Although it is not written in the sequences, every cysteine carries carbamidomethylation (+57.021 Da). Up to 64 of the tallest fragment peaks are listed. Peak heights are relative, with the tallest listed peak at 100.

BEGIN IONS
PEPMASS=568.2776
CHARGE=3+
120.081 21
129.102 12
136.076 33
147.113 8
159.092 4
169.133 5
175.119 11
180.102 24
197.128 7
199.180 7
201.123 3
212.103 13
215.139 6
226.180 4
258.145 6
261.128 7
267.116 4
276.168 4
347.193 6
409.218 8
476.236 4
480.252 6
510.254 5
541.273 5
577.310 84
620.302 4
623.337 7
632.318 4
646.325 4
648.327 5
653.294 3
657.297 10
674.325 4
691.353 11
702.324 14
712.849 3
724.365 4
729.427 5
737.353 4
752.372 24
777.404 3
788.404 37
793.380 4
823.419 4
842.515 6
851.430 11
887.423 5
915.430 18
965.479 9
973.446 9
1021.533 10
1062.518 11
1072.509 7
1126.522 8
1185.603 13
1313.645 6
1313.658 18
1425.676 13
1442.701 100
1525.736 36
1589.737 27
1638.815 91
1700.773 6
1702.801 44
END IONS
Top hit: no confident match
Measured neutral mass: 1701.811 Da

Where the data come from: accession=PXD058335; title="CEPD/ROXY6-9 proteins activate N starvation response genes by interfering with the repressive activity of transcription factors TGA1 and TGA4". The specimen is from Arabidopsis thaliana. Experimental condition: strain: Col-0; material: root; treatment: biotin 150 µM, 1 h; extract: streptavidin pull-down of biotinylated proteins. The digest was prepared with trypsin. Spectra from Q Exactive HF. Charge deconvolution was applied to those fragments whose charge was readable.